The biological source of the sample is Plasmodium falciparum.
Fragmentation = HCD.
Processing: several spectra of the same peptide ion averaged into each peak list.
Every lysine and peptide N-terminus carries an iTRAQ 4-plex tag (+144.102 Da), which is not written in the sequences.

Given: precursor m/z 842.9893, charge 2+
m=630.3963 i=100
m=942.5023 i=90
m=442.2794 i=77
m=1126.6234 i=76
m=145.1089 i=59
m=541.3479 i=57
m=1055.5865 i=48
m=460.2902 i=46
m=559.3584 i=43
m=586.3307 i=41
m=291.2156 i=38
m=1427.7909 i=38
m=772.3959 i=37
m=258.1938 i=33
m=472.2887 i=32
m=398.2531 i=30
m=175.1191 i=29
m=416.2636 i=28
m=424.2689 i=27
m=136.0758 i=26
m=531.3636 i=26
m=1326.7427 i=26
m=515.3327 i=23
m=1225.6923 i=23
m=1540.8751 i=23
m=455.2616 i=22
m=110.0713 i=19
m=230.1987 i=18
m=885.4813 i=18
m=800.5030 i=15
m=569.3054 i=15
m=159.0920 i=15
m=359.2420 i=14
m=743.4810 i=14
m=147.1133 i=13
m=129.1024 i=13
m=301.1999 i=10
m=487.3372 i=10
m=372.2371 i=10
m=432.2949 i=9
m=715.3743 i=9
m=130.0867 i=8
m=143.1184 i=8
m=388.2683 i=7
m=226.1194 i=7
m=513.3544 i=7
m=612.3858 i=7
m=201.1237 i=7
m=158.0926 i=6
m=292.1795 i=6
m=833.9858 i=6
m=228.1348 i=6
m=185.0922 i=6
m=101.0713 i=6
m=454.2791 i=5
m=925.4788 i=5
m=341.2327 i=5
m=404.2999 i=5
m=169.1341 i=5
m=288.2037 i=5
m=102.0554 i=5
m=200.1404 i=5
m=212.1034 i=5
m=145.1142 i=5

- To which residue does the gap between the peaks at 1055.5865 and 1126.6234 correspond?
  Observed 71.0369, residue mass 71.0371, matched to alanine (A).

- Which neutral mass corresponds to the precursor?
  Using (m/z − 1.00728) × 2, the mass is 1683.964 Da.

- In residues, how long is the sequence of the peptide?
  It contains 15 residues.

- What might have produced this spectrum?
  LTTVALGLGENPSLR, firm

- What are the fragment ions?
  102.0554 (immonium E), 145.1089 (cleaved tag), 158.0926 (y1-NH3), 175.1191 (y1), 185.0922 (int(PS)), 201.1237 (int(TV)), 212.1034 (int(NP)), 228.1348 (int(GLG)), 230.1987 (a1), 258.1938 (b1), 288.2037 (y2), 341.2327 (b2-H2O), 359.2420 (b2), 432.2949 (a3), 442.2794 (b3-H2O), 454.2791 (y4-H2O), 455.2616 (y4-NH3), 460.2902 (b3), 472.2887 (y4), 531.3636 (a4), 541.3479 (b4-H2O), 559.3584 (b4), 569.3054 (y5-NH3), 586.3307 (y5), 612.3858 (b5-H2O), 630.3963 (b5), 715.3743 (y6), 743.4810 (b6), 772.3959 (y7), 800.5030 (b7), 833.9858 (precursor-H2O++), 885.4813 (y8), 925.4788 (y9-NH3), 942.5023 (y9), 1055.5865 (y10), 1126.6234 (y11), 1225.6923 (y12), 1326.7427 (y13), 1427.7909 (y14)